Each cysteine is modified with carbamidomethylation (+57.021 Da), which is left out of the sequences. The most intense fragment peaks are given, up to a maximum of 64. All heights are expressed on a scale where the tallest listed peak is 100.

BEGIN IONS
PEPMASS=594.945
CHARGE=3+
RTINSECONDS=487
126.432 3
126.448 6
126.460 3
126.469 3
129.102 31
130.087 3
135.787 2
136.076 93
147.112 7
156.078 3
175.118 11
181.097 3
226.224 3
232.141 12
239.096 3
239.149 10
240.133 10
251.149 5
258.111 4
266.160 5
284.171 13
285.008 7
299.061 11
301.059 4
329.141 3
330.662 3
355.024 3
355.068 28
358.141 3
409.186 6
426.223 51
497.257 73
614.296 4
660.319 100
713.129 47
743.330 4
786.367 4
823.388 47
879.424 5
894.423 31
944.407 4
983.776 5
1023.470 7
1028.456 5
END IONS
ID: QKEVM(+15.99)QEAYYAGHGR
Assignment confidence: 0.99
Other possibilities: -
Formula: C76H115N23O25S
Calculated monoisotopic mass: 1781.8155 Da
Matched intensity: 67%
Bonds covered: 8 of 14
From protein: 5'-deoxynucleotidase (SMACR_01136, A0A8S8ZU13)
Residues: 257-271
Organism: Sordaria macrospora
Order taken from the database: Q1-Q6, G12-H13
Annotation: 175.118 y1; 232.141 y2; 426.223 y4; 497.257 y5; 660.319 y6; 330.662 y6++; 823.388 y7; 894.423 y8; 1023.470 y9; 239.149 b2-H2O; 240.133 b2-NH3; 614.296 b5-H2O; 743.330 b6-NH3; 258.111 int. QE; 136.076 imm. Y

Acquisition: Organism(s): Sordaria macrospora. The sample was digested using trypsin.